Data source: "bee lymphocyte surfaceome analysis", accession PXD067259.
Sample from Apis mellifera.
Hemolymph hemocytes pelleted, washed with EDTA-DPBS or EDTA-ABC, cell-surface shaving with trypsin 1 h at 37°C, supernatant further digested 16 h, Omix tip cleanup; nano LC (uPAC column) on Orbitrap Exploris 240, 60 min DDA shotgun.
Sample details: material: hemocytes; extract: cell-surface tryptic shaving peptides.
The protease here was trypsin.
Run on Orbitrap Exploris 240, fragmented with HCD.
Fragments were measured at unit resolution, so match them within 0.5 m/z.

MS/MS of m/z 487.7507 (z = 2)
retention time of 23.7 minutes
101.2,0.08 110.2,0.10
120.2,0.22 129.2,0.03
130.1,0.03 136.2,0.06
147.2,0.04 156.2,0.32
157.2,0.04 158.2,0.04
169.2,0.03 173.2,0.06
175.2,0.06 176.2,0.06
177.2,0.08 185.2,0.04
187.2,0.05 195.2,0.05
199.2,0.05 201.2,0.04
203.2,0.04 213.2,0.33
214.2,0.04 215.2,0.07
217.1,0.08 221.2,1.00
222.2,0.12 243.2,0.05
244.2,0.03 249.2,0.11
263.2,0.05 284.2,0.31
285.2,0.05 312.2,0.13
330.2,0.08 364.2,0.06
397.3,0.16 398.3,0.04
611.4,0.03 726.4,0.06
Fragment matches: 156.2 y1+ +H, 213.2 y2+ +G, 284.2 y3+ +A, 397.3 y4+ +I, 199.2 y4++, 611.4 y6+ +TI, 726.4 y7+ +D, 249.2 b2+ +TF, 364.2 b3+ +D, 195.2 y2-H2O+, 221.2 a2+, 110.2 immonium H, 120.2 immonium F, 398.3 y4+ isotope
Interpretation: TFDTIIAGH - 99%
PTMs: none | Precursor mass error: -0.1 ppm | Bond coverage: 6 of 8 | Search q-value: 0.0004 | Protein match: Medium-chain specific acyl-CoA dehydrogenase, mitochondrial (408567, A0A7M7R2U7) | Organism: Apis mellifera | Termini: one end was not made by the enzyme | Order taken from the database: T1-F2, T4-I5